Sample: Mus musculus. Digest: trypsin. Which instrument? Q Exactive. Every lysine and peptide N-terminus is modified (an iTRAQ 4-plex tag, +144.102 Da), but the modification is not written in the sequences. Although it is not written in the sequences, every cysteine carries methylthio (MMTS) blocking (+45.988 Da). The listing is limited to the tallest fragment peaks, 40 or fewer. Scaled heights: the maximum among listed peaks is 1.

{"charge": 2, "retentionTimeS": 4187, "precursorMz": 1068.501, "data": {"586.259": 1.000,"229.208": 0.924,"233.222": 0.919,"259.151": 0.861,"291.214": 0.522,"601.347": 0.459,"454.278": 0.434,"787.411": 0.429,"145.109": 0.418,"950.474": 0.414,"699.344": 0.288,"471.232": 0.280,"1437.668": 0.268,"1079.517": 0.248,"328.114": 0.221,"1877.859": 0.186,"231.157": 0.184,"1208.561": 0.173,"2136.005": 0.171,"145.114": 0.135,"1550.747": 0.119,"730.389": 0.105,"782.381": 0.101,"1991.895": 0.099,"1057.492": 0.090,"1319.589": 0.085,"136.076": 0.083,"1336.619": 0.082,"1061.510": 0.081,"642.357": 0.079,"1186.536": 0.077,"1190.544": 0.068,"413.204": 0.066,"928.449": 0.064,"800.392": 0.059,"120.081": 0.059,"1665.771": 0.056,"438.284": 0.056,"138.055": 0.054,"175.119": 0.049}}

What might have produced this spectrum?
1. NPDDITQEEYGEFYK (99%)

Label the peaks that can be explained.
  120.081 Imm-F
  136.076 Imm-Y
  145.109 intact tag
  231.157 a1+
  259.151 b1+
  291.214 y1+
  328.114 int(PDD)
  454.278 y2+
  471.232 b3+
  586.259 b4+
  601.347 y3+
  699.344 b5+
  730.389 y4+
  782.381 b6-H2O+
  787.411 y5+
  800.392 b6+
  928.449 b7+
  950.474 y6+
  1057.492 b8+
  1061.510 y7-H2O+
  1079.517 y7+
  1186.536 b9+
  1190.544 y8-H2O+
  1208.561 y8+
  1319.589 y9-NH3+
  1336.619 y9+
  1437.668 y10+
  1550.747 y11+
  1665.771 y12+
  1877.859 y14+
  2136.005 parent+

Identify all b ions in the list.
b1, b3, b4, b5, b6, b7, b8 and b9.